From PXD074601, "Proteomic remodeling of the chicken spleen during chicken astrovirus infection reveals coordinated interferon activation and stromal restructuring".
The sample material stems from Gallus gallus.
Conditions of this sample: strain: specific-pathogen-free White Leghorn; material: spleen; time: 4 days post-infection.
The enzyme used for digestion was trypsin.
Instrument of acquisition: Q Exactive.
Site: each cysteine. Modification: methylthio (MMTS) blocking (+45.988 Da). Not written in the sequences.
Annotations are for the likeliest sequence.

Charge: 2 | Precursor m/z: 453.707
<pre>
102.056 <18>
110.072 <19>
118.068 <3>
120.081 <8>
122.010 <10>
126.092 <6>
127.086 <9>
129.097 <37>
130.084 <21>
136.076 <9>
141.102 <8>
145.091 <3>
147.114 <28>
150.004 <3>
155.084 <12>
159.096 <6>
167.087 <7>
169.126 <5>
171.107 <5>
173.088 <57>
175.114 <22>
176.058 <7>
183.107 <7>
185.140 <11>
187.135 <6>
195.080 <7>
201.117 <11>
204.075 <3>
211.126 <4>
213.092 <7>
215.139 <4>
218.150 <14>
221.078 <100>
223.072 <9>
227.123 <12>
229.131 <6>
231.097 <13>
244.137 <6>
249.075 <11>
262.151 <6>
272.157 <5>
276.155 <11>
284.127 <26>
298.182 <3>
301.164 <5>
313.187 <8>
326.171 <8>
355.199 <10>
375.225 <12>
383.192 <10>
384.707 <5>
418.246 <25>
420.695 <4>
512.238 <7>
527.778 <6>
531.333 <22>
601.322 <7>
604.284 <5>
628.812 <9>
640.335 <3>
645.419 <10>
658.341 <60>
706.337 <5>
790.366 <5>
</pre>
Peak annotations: 102.056: immonium E, 122.010: a1, 130.084: y1-NH3, 147.114: y1, 221.078: a2, 249.075: b2, 276.155: y2, 301.164: y5++, 326.171: int. PLD, 383.192: int. GPLD, 601.322: y5, 640.335: y6-H2O, 658.341: y6
Candidate peptides:
1. CVGPLDEK - 90%
Modified residues: only the fixed ones
Molecular formula: C37H63N9O13S2
Theoretical neutral mass: 905.3987 Da
Backbone bonds with an ion: 4 of 7
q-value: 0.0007
Measured neutral mass: 905.399 Da
Order not shown by the fragments: C1-V2, P4-D6